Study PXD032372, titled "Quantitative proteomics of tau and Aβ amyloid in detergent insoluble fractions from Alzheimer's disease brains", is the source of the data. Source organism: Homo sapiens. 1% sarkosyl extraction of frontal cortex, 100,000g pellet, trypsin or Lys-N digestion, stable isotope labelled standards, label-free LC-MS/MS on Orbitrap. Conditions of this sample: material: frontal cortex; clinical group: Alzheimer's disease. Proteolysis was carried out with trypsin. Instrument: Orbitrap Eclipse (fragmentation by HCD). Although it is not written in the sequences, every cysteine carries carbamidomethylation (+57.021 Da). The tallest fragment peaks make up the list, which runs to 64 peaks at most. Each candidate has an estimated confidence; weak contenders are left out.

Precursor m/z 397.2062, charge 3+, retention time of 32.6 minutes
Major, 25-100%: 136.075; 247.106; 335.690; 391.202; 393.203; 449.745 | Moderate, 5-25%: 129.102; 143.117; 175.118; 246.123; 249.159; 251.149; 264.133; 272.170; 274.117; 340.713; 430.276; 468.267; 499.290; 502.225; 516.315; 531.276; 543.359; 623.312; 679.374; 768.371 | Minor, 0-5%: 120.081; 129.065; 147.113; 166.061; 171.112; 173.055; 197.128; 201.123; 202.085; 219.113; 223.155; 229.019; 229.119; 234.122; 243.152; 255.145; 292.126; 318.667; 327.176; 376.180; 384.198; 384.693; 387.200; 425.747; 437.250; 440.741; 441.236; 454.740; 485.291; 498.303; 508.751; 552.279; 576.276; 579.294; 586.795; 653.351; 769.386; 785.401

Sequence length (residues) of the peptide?
The peptide is 10 residues long.

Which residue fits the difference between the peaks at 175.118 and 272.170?
The gap equals 97.052 and corresponds to proline (P), which has a residue mass of 97.053.

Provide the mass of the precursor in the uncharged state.
From (m/z − 1.00728) × 3 we get 1188.597 Da.

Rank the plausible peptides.
QYIDGQGRPR
Reliability: very strong, 99%
Could also be: none close

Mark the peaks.
y6^2+ (335.690); y7^2+ (393.203); parent-H2O^3+ (391.202); y8^2+ (449.745); imm. Y (136.075); y9^2+ (531.276); y4-NH3 (468.267); y2 (272.170); y1 (175.118); b2-H2O (274.117); b4-H2O (502.225); y7-NH3 (768.371); a2 (264.133); y6-NH3 (653.351); y7-NH3^2+ (384.693); y4 (485.291); y7-H2O^2+ (384.198); int. ID-CO (201.123); y8-H2O^2+ (440.741); y8-NH3^2+ (441.236); int. ID (229.119); y7 (785.401); y2-NH3 (255.145); y4^2+ (243.152); b3-H2O (387.200); int. DG (173.055); y6-NH3^2+ (327.176); b2 (292.126)

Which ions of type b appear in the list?
b2.